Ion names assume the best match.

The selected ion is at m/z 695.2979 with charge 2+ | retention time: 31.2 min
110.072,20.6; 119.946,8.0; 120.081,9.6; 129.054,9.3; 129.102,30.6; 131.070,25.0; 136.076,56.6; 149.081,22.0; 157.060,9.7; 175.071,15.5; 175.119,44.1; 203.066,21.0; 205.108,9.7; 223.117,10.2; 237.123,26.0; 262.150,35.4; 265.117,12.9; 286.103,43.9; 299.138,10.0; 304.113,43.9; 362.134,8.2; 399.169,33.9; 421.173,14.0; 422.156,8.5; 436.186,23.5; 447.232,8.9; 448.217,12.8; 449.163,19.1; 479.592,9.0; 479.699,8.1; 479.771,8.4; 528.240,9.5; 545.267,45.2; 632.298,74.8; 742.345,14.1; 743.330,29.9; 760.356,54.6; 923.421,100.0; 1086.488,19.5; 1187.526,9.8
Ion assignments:
| m/z | ion |
|---|---|
| 175.119 | y1 |
| 448.217 | y4 |
| 545.267 | y5 |
| 632.298 | y6 |
| 760.356 | y7 |
| 923.421 | y8 |
| 1086.488 | y9 |
| 1187.526 | y10 |
| 203.066 | b2 |
| 304.113 | b3 |
| 528.240 | y5-NH3 |
| 742.345 | y7-H2O |
| 743.330 | y7-NH3 |
| 286.103 | b3-H2O |
| 449.163 | b4-H2O |
| 175.071 | a2 |
| 237.123 | int. TY-CO |
| 265.117 | int. TY |
| 136.076 | imm. Y |
Candidate sequences:
* SDTYYQSPTGDR, probability 99%
Mods: none
Chemical formula: C58H84N16O24
Monoisotopic mass: 1388.5844 Da
Mass error: -2.3 ppm
Explained intensity: 67%
Source protein: Methyl-CpG-binding domain protein 1 (MBD1, Q9UIS9)
Position in protein: 31-42
Organism: Homo sapiens
Measured neutral mass: 1388.581 Da
Order not fixed by the main ion series: S1-D2, T9-D11

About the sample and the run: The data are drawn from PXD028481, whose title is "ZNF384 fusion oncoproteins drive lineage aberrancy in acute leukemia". The sample comes from Homo sapiens. For digestion, trypsin was used. Setup: Q Exactive, HCD.